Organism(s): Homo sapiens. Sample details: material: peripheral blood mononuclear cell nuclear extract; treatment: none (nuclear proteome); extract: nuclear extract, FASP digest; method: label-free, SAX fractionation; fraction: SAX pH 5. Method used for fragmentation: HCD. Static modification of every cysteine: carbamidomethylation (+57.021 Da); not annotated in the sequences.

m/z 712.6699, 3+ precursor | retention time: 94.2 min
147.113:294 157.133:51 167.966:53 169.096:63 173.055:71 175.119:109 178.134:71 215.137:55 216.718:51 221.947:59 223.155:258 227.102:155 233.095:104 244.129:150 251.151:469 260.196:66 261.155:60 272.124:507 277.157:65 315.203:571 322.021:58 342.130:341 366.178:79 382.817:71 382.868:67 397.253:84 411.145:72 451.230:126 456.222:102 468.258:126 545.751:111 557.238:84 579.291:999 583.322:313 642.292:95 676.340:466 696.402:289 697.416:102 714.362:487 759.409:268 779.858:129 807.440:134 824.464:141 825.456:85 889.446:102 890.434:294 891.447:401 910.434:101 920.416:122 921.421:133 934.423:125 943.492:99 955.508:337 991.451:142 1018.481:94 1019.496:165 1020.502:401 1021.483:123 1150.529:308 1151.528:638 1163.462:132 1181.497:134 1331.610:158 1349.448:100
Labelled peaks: 147.113 -> y1+; 223.155 -> a2+; 251.151 -> b2+; 260.196 -> y2+; 342.130 -> internal-PED; 366.178 -> internal-DHI; 397.253 -> y3+; 451.230 -> b4+; 579.291 -> b5+; 583.322 -> y5+; 676.340 -> b6+; 696.402 -> y6+; 807.440 -> y7-NH3+; 824.464 -> y7+; 920.416 -> b8+; 921.421 -> b8+ isotope; 934.423 -> y16-H2O++; 955.508 -> y8+; 991.451 -> y17-NH3++; 1163.462 -> b10-H2O+; 1181.497 -> b10+; 1331.610 -> y11+
Top hit: HLAEQPEDCTMQLADHIK - secure
PTMs: only the fixed ones | Theoretical neutral mass: 2134.9776 Da | Bonds covered: 13 of 17 | Protein's organism: Homo sapiens | Precursor neutral mass: 2134.988 Da